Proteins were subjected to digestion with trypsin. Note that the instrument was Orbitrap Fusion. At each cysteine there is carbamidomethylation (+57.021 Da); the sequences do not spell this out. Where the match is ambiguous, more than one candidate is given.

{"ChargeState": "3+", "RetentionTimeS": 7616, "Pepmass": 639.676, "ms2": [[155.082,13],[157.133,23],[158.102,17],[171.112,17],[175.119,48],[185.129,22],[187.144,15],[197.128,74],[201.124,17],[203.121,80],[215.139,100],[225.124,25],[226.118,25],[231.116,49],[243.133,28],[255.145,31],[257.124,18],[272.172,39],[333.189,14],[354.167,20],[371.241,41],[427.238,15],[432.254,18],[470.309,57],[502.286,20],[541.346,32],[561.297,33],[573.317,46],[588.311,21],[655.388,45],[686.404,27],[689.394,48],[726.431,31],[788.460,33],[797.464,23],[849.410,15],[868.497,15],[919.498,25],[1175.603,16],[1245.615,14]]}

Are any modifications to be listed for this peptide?
None to report.

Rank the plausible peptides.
{"MVLTVKDMMAAANAVVPR": "99%"}

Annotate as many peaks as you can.
- 175.119: y1
- 272.172: y2
- 371.241: y3
- 470.309: y4
- 541.346: y5
- 655.388: y6
- 726.431: y7
- 797.464: y8
- 868.497: y9
- 1245.615: y12
- 231.116: b2
- 255.145: y2-NH3
- 427.238: b4-H2O
- 203.121: a2
- 171.112: internal-AV
- 187.144: internal-LT-CO
- 197.128: internal-VP
- 201.124: internal-TV
- 215.139: internal-LT
- 257.124: internal-AAN
Another precursor seems to contribute: EIELEDKFENMGAQMVKEVASR (4+), giving b2 243.133, y3 333.189, y4 432.254, y5 561.297, y6 689.394, y7 788.460, y8 919.498